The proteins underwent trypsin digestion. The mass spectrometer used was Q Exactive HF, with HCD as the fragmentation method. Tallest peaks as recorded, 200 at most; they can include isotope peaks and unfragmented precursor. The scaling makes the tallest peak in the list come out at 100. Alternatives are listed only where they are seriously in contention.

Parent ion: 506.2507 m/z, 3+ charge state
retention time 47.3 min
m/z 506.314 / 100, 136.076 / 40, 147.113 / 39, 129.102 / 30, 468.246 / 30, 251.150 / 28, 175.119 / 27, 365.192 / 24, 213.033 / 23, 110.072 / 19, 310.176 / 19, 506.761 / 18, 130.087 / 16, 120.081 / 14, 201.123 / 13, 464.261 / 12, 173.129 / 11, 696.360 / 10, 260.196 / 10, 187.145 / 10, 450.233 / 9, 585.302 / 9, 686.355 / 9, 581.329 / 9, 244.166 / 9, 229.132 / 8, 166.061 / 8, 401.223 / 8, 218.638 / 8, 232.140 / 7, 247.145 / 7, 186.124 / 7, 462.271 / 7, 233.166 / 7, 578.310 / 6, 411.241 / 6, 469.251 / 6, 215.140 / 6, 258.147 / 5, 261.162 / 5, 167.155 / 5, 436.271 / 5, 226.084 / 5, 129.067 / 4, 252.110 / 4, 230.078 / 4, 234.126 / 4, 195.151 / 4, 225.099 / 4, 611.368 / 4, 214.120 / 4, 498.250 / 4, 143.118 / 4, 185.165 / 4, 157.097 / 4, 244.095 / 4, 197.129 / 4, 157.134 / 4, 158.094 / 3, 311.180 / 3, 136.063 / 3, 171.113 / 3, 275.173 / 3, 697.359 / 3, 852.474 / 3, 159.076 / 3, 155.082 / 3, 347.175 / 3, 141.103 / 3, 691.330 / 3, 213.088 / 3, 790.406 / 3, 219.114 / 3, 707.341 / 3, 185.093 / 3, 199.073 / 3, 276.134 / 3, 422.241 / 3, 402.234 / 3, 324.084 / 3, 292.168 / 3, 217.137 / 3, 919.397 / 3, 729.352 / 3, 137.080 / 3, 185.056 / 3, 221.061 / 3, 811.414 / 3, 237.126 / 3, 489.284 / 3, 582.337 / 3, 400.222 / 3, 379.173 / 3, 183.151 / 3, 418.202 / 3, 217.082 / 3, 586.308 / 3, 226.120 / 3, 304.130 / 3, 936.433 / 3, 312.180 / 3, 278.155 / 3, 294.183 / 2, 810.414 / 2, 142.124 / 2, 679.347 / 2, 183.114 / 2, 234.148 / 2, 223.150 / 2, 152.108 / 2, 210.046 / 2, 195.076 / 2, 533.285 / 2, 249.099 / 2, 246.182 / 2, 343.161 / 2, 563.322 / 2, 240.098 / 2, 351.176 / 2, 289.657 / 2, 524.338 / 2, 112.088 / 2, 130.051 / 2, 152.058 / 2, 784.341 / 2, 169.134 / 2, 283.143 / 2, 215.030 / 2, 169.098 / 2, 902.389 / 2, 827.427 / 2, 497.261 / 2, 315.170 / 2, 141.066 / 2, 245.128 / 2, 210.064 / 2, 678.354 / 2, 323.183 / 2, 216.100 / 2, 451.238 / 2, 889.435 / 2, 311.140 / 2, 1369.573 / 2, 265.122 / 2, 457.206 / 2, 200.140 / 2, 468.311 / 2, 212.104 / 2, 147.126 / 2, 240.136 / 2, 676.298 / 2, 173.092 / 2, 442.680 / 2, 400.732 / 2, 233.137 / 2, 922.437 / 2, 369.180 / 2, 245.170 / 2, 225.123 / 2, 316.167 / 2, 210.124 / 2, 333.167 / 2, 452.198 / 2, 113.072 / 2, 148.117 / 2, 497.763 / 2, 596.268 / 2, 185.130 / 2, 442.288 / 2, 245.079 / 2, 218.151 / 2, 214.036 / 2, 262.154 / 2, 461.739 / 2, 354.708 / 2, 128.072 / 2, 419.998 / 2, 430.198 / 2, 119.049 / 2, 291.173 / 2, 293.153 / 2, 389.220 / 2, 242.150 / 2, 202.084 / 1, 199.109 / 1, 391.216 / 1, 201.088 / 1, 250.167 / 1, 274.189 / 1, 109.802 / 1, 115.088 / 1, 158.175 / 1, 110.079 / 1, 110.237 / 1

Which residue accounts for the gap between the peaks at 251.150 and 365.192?
Measured gap 114.042 versus residue mass 114.043: a match to asparagine (N).

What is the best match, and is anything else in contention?
IHNVNENDLGTYK (prob. 99%)

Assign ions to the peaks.
imm Y at 136.076 | y1 at 147.113 | y1-H2O at 129.102 | y4 at 468.246 | b2 at 251.150 | b3 at 365.192 | imm H at 110.072 | y2 at 310.176 | y1-NH3 at 130.087 | b4 at 464.261 | y6 at 696.360 | y4-H2O at 450.233 | y5 at 581.329 | b5 at 578.310 | y4 13C at 469.251 | y2 13C at 311.180 | y6 13C at 697.359 | b6 at 707.341 | y2-H2O at 292.168 | b8-NH3 at 919.397 | imm Y 13C at 137.080 | y5 13C at 582.337 | int VNE at 343.161 | y5-H2O at 563.322 | int HNV at 351.176 | b5^2 at 289.657 | y6-H2O at 678.354 | y4-H2O 13C at 451.238 | int NVNE at 457.206 | b2-H2O at 233.137 | y1 13C at 148.117 | y5^2 at 291.173 | y2-NH3 at 293.153

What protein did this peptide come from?
Neuronal immunoglobulin domain-containing protein rig-3 (rig-3, Q18806, Caenorhabditis elegans), residues 314 to 326.

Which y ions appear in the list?
y1, y2, y4, y5 and y6.

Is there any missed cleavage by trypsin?
It has none.

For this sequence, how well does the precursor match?
Theory gives m/z 506.2512; the error is then -1.0 ppm.